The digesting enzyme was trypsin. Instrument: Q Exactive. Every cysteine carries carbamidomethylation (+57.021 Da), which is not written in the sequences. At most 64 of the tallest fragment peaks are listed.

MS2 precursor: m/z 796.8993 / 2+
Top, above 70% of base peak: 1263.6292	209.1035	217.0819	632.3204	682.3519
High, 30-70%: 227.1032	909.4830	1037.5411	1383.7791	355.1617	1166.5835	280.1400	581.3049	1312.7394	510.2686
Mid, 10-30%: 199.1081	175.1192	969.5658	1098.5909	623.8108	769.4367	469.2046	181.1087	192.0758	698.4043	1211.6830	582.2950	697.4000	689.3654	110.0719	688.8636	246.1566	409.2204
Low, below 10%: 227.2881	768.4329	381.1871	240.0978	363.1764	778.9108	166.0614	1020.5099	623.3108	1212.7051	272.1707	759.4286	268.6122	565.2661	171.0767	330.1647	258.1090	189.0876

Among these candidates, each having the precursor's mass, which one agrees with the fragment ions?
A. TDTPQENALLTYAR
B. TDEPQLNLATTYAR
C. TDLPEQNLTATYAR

C = TDLPEQNLTATYAR. b and y ion matches: 6 for A, 8 for B and 14 for C.

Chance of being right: 99%
Annotation:
ion	m/z
y11	1263.6292
b2	217.0819
y11++	632.3204
y6	682.3519
int(PE)	227.1032
y8	909.4830
y9	1037.5411
int(PEQ)	355.1617
y10	1166.5835
y5	581.3049
y4	510.2686
int(PE-CO)	199.1081
y1	175.1192
y11-NH3++	623.8108
int(PEQN)	469.2046
y12++ M+1	689.3654
y12++	688.8636
y2	246.1566
y3	409.2204
int(EQ-H2O)	240.0978
y9-NH3	1020.5099
y11-H2O++	623.3108
b3	330.1647
int(EQ)	258.1090
a2	189.0876
Further peaks fit a co-eluting peptide: AHATLESLAGPVATPR (2+), giving b2 209.1035, y2 272.1707, b3 280.1400, b4 381.1871, y7 697.4000, y8 768.4329